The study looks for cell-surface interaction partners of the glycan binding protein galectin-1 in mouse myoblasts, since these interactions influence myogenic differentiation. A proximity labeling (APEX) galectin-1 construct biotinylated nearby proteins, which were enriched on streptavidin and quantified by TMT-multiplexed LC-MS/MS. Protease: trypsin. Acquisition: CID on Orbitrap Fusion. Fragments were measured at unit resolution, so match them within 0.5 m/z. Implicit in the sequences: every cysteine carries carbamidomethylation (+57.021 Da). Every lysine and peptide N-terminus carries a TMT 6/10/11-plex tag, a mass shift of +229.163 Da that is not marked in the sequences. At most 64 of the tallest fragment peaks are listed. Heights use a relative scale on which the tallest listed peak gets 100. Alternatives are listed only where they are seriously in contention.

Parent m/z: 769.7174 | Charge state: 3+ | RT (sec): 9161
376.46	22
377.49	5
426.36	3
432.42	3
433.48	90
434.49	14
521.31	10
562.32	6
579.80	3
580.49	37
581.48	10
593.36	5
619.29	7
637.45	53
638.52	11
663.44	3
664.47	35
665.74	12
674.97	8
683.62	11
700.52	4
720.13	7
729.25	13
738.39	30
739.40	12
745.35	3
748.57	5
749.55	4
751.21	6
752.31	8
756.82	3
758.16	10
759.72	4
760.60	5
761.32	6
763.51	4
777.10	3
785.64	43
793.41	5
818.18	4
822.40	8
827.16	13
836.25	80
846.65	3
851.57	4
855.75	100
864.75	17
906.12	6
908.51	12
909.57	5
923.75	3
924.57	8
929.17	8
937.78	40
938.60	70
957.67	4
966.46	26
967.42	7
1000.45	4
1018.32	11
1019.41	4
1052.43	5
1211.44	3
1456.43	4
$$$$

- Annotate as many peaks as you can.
  376.46 y1 +K
433.48 y2 +G
580.49 y3 +F
637.45 y4 +G
738.39 y5 +T
851.57 y6 +I
426.36 y6^2+
700.52 y11^2+
822.40 y13^2+ +PF
593.36 b3 +FTD
761.32 b5 +AP
908.51 b6 +F
1052.43 b8 +GS
729.25 b11^2+ +DCE
785.64 b12^2+ +I
836.25 b13^2+ +T
864.75 b14^2+ +G
937.78 b15^2+ +F
827.16 b13-H2O^2+
855.75 b14-H2O^2+
929.17 b15-H2O^2+
664.47 b4 or b10^2+
434.49 y2 isotope
581.48 y3 isotope
638.52 y4 isotope
739.40 y5 isotope
909.57 b6 isotope

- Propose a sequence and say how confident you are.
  {"FTDAPFGSDCEITGFGK": "near certain"}

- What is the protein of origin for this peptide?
  Urokinase-type plasminogen activator (Plau, P06869), residues 306 to 322.

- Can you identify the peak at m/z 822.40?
  At m/z 822.40 the ion is y13^2+, which denotes the last 13 residues (PFGSDCEITGFGK), charge 2+.

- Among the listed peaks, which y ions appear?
  y1, y2, y3, y4, y5, y6, y11 and y13.